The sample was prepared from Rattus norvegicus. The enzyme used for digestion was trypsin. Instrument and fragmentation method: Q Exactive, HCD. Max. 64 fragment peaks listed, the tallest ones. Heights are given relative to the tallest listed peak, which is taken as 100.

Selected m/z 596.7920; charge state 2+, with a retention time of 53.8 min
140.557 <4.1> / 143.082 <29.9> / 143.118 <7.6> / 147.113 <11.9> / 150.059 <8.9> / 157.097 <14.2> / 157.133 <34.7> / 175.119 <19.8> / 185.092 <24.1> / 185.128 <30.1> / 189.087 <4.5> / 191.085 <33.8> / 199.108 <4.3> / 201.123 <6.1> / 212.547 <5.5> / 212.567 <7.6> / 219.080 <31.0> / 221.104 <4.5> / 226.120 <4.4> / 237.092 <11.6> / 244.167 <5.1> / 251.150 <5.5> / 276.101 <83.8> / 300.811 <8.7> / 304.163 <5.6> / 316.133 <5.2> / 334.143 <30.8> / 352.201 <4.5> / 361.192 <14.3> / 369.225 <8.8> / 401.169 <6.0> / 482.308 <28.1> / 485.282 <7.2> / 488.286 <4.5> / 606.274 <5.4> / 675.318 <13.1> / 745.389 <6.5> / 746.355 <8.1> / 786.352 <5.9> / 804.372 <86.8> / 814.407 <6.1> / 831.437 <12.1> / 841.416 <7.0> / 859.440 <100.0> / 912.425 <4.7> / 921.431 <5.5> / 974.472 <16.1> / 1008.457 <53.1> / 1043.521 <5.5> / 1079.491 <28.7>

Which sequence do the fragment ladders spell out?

For the precursor at m/z 596.7920 in charge state 2+, the neutral mass is 1191.569 Da.

y series, reading in from the C-terminus, initial value water plus a proton (19.018):
y1 150.059: +131.041 = M
y2 237.092: +87.033 = S
y3 334.143: +97.051 = P
y(n) 921.431: +587.288 = a stretch that the mass alone does not identify
y(n) 1008.457: +87.026 = S
y(n) 1079.491: +71.034 = A
Last y -> MH+ (whole peptide): 113.09 = L/I

b series, N-terminal end first, starting from the mass of a proton (1.007):
b2 185.128: +184.121 = a gap consistent with A + L/I
b(n) 485.282: +300.154 = a stretch that the mass alone does not identify
b(n) 745.389: +260.107 = a gap consistent with L/I + M(+15.99), or P + Y
b(n) 859.440: +114.051 = N
b(n) 1043.521: +184.081 = a gap consistent with P + S
(MH+ - H2O) less the final b ion: 131.05 = M

Between the cleavages of b 485.282 and y 921.431, by the precursor mass: 213.13 = a gap consistent with G + R, or N + V

That gives LAS[213.13][260.107]NPSM; these steps do not settle the rest. Read L as L or I.

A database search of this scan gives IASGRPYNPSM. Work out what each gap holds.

213.13 Da is GR, whose residues add up to 213.123.
260.107 Da is PY, whose residues add up to 260.116.
The whole peptide comes to 1191.571 Da, against 1191.569 measured.

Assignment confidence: almost certain
Identified fragments: y1 150.059; y2 237.092; y3 334.143; y8 921.431; y9 1008.457; y10 1079.491; b2 185.128; b5 485.282; b7 745.389; b8 859.440; b10 1043.521; y2-H2O 219.080; y3-H2O 316.133; a2 157.133; a3 244.167; internal-PS-CO 157.097; internal-PS 185.092